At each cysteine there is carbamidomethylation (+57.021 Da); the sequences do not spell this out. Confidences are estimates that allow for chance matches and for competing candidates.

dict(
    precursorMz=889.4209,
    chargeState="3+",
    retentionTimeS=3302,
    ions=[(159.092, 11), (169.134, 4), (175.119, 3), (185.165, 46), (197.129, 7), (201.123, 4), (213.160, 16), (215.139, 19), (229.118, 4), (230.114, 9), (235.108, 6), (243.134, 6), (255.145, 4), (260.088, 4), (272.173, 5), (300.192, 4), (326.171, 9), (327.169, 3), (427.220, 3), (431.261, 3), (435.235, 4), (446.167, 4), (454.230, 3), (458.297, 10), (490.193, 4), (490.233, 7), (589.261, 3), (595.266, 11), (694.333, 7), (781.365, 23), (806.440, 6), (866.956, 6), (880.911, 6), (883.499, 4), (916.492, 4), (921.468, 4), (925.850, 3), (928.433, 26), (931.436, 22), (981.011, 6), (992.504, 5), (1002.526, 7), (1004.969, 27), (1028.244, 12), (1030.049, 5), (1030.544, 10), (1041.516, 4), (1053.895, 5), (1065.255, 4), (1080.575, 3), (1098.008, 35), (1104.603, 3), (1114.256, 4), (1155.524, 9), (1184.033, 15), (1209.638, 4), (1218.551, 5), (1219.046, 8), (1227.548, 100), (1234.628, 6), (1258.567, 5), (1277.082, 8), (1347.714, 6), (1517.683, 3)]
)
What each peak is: 1227.548 y21++ | 185.165 a2+ | 1098.008 y18++ | 1004.969 y17++ | 928.433 y7+ | 781.365 y6+ | 931.436 y16++ | 213.160 b2+ | 1184.033 y20++ | 159.092 imm W | 595.266 y4+ | 1155.524 y19++ | 1277.082 y22++ | 1219.046 y21-NH3++ | 694.333 y5+ | 235.108 int(FS) | 880.911 y15++ | 1258.567 y10+ | 272.173 y2+ | 1218.551 y21-H2O++ | 435.235 y3+ | 255.145 y2-NH3+ | 446.167 int(SGDW) | 1041.516 y8+ | 260.088 int(SGD) | 300.192 b3+ | 454.230 b5-H2O+ | 175.119 y1+ | 1517.683 y13+
Best hit: LVSGDWFTSRTSACGLFSVCYPR (99%)
Modified residues: only the fixed ones
Chemical formula: C118H176N32O35S2
Share of listed intensity explained: 68%
Bond coverage: 18 of 22
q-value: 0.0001
Source protein: Serine/threonine-protein phosphatase PP2A 65 kDa regulatory subunit (Pp2A-29B, P36179)
Species: Drosophila melanogaster
Neutral mass: 2665.241 Da
Order not fixed by the main ion series: S9-R10, T11-A13, C14-G15

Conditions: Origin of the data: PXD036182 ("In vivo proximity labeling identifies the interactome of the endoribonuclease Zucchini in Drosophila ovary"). Organism(s): Drosophila melanogaster. The sample: material: ovary; genotype: transgenic Zucchini-TurboID; treatment: bait: Zucchini-TurboID; extract: streptavidin-enriched biotinylated peptides. Protease for the digest: trypsin. MS2 spectra: HCD, acquired on Orbitrap Eclipse.